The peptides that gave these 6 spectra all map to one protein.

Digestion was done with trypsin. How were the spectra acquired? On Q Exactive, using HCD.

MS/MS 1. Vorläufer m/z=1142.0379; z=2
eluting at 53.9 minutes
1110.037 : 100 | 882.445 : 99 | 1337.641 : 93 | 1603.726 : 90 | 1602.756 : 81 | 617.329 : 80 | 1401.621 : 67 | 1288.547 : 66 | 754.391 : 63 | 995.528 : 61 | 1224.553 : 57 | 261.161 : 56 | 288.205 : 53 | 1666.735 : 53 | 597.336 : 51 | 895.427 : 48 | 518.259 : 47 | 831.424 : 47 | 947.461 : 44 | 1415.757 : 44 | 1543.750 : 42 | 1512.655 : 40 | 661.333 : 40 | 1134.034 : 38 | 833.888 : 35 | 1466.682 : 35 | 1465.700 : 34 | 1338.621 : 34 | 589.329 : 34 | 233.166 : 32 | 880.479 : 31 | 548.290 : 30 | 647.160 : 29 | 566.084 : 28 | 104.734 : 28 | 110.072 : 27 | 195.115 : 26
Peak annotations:
* 110.07 = imm(H)
* 233.17 = a2
* 261.16 = b2
* 288.21 = y2
* 518.26 = b4
* 589.33 = a5
* 597.34 = y5-CH4SO
* 617.33 = b5
* 661.33 = y5
* 754.39 = b6
* 833.89 = y13++
* 882.45 = b7
* 895.43 = y7
* 947.46 = y15++
* 995.53 = b8
* 1110.04 = prec-CH4SO++
* 1224.55 = y10-CH4SO
* 1288.55 = y10
* 1337.64 = y11-CH4SO
* 1401.62 = y11
* 1465.70 = y12-CH4SO
* 1512.66 = y12-NH3
* 1602.76 = y13-CH4SO
* 1666.74 = y13
Proposed peptide: FLEQVHQLYDDSFPM[+15.9949]EIR, 99%

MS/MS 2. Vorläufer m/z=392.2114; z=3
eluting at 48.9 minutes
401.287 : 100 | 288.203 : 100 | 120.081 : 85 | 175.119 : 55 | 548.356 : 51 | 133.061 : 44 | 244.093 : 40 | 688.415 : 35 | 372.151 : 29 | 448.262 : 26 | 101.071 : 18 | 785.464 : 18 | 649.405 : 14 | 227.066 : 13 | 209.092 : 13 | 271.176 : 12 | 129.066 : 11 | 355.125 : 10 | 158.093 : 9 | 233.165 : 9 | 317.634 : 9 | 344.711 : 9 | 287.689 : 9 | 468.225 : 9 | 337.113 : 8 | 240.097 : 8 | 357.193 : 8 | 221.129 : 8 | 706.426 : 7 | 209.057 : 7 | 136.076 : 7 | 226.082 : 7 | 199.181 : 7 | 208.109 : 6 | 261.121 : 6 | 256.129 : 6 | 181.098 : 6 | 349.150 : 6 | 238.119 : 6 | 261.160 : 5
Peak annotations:
* 101.07 = imm(Q)
* 120.08 = imm(F)
* 158.09 = y1-NH3
* 175.12 = y1
* 226.08 = b2-H2O
* 227.07 = b2-NH3
* 233.17 = internal FL-CO
* 238.12 = internal PGT-H2O
* 244.09 = b2
* 256.13 = internal PGT
* 261.16 = internal FL
* 271.18 = y2-NH3
* 288.20 = y2
* 344.71 = y6-H2O++
* 355.13 = b3-NH3
* 372.15 = b3
* 401.29 = y3
* 548.36 = y4
* 649.41 = y5
* 688.42 = y6-H2O
* 706.43 = y6
* 785.46 = y7-H2O
Proposed peptide: DQQPGTFLLR, 99%

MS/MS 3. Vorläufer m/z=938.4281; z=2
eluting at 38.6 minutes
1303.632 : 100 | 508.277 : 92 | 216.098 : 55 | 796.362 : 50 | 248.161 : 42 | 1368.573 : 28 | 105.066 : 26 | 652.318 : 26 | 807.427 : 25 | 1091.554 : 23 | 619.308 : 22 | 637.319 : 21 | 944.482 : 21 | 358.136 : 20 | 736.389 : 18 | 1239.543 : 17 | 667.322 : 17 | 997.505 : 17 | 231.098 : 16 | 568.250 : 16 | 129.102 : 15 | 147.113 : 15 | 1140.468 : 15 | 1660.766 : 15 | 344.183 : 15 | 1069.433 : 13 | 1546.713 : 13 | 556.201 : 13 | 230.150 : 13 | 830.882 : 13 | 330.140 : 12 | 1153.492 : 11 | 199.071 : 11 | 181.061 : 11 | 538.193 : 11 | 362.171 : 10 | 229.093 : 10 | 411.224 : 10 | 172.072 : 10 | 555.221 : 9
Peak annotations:
* 129.10 = y1-H2O
* 147.11 = y1
* 172.07 = internal NG
* 199.07 = b2-NH3
* 216.10 = b2
* 229.09 = internal NGG
* 230.15 = y2-H2O
* 248.16 = y2
* 330.14 = b3
* 358.14 = internal NGGE
* 362.17 = internal PYT
* 411.22 = y3
* 508.28 = y4
* 555.22 = b6-H2O
* 556.20 = b6-NH3
* 568.25 = internal PDFHA
* 619.31 = y5-H2O
* 637.32 = y5
* 652.32 = y11++
* 667.32 = internal PDFHAV
* 736.39 = y6
* 807.43 = y7
* 830.88 = y15++
* 944.48 = y8
* 1069.43 = b10
* 1091.55 = y9
* 1140.47 = b11
* 1239.54 = b12
* 1303.63 = y11
* 1368.57 = b13
* 1546.71 = y14
* 1660.77 = y15
Proposed peptide: SQNGGEPDFHAVEPYTK, 99%

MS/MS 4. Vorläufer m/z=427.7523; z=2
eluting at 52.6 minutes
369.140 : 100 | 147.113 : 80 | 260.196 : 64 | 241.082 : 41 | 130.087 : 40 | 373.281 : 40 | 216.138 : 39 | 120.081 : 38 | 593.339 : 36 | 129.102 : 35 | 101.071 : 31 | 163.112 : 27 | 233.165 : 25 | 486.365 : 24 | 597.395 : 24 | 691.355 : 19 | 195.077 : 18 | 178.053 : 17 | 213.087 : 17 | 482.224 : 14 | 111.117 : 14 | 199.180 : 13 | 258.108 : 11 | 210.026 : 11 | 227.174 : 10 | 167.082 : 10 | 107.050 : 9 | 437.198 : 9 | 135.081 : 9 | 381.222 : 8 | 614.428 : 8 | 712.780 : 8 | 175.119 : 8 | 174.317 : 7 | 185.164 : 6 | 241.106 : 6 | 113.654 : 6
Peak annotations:
* 101.07 = imm(Q)
* 129.10 = y1-H2O
* 130.09 = y1-NH3
* 147.11 = y1
* 199.18 = internal LL-CO
* 213.09 = a2
* 227.17 = internal LL
* 241.08 = b2
* 258.11 = internal EQ
* 260.20 = y2
* 369.14 = b3
* 373.28 = y3
* 482.22 = b4
* 486.37 = y4
* 597.40 = y5-NH3
* 614.43 = y5
Proposed peptide: [-17.0265]-QEQLLLK, 99%

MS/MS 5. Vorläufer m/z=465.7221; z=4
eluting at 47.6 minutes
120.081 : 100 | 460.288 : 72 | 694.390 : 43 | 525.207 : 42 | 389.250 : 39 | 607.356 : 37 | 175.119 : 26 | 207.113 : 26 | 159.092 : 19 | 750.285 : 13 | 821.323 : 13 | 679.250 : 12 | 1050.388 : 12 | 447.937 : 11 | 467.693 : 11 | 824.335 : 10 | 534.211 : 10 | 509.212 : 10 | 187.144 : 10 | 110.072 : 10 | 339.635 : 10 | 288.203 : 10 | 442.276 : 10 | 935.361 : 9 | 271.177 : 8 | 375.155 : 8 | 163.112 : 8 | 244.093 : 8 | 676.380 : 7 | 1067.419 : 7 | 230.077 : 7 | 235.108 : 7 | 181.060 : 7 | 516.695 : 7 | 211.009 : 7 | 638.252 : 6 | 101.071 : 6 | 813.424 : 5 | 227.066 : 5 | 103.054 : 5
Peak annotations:
* 101.07 = a1
* 110.07 = imm(H)
* 120.08 = imm(F)
* 159.09 = imm(W)
* 175.12 = y1
* 207.11 = internal SF-CO
* 227.07 = b2-NH3
* 230.08 = internal ND
* 235.11 = internal SF
* 244.09 = b2
* 271.18 = y2-NH3
* 288.20 = y2
* 339.64 = b5-H2O++
* 375.16 = b6-H2O++
* 389.25 = y3
* 442.28 = y4-H2O
* 460.29 = y4
* 467.69 = b8-H2O++
* 525.21 = b9-H2O++
* 534.21 = b9++
* 607.36 = y5
* 676.38 = y6-H2O
* 679.25 = b5-NH3
* 694.39 = y6
* 750.29 = b6-NH3
* 821.32 = b7-NH3
* 935.36 = b8-NH3
* 1050.39 = b9-NH3
* 1067.42 = b9
Proposed peptide: QDWEHAANDVSFATIR, 99%

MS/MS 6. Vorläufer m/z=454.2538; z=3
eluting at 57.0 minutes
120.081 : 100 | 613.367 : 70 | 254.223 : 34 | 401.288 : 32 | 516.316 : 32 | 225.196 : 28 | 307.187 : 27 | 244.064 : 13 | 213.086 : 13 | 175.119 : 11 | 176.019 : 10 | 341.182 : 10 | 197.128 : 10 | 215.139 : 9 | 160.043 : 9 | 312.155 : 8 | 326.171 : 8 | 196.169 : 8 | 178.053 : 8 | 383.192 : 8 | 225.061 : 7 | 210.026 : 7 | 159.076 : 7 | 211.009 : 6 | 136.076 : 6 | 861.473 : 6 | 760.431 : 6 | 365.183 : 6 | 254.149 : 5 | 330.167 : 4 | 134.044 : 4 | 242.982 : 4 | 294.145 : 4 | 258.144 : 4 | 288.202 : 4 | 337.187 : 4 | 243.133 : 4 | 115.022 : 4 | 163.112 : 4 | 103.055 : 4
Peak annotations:
* 120.08 = imm(F)
* 159.08 = internal SA
* 175.12 = y1
* 213.09 = internal PD
* 215.14 = a2
* 243.13 = b2
* 258.14 = internal SAV
* 288.20 = y2
* 307.19 = y5++
* 312.16 = b3-H2O
* 326.17 = internal PDI
* 330.17 = b3
* 383.19 = b4-H2O
* 401.29 = y3
* 516.32 = y4
* 613.37 = y5
* 760.43 = y6
* 861.47 = y7
Proposed peptide: ELSAVTFPDIIR, 99%

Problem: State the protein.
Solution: Signal transducer and activator of transcription 1-alpha/beta (STAT1, P42224).

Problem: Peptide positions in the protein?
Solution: FLEQVHQLYDDSFPMEIR (14-31), QDWEHAANDVSFATIR (41-56), QEQLLLK (194-200), DQQPGTFLLR (593-602), SQNGGEPDFHAVEPYTK (620-636), ELSAVTFPDIIR (638-649).

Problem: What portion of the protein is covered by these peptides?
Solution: Coverage = 80/750 residues = 11%.